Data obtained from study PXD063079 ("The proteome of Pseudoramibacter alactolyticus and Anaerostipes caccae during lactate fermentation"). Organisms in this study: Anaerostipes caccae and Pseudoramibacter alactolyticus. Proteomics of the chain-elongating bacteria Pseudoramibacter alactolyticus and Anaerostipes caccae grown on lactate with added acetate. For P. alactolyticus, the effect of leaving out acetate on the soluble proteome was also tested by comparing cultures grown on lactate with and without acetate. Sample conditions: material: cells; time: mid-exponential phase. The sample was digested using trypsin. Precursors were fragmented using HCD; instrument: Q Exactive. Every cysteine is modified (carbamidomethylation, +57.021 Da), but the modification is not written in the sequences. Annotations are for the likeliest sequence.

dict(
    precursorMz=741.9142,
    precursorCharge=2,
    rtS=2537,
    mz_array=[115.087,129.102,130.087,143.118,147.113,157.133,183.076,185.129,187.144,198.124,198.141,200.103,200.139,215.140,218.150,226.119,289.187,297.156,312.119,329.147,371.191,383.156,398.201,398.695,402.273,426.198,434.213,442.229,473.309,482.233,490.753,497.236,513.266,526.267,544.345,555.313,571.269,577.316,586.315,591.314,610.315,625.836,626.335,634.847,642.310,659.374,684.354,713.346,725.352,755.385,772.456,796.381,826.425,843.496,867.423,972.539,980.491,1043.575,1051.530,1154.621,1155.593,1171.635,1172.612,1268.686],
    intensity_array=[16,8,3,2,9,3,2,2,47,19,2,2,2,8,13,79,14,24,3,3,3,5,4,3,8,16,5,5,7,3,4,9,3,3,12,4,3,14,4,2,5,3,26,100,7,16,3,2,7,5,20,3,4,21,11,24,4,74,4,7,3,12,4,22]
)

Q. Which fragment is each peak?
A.
m/z 129.102: y1-H2O
m/z 130.087: y1-NH3
m/z 147.113: y1
m/z 157.133: internal AL-CO
m/z 185.129: internal AL
m/z 187.144: a2
m/z 198.124: internal PQ-CO
m/z 200.103: internal QA
m/z 200.139: y2-H2O
m/z 215.140: b2
m/z 218.150: y2
m/z 226.119: internal PQ
m/z 289.187: y3
m/z 297.156: internal PQA
m/z 329.147: internal QAE
m/z 371.191: internal ALDA
m/z 402.273: y4
m/z 426.198: internal PQAE
m/z 473.309: y5
m/z 497.236: internal PQAEA
m/z 544.345: y6
m/z 577.316: y12-H2O++
m/z 586.315: y12++
m/z 625.836: y13-H2O++
m/z 626.335: y13-NH3++
m/z 634.847: y13++
m/z 659.374: y7
m/z 772.456: y8
m/z 843.496: y9
m/z 972.539: y10
m/z 1043.575: y11
m/z 1171.635: y12
m/z 1268.686: y13

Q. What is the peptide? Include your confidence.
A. TIPQAEALDAALAAK (confidence 0.99)

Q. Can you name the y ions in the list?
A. y1, y2, y3, y4, y5, y6, y7, y8, y9, y10, y11, y12 and y13.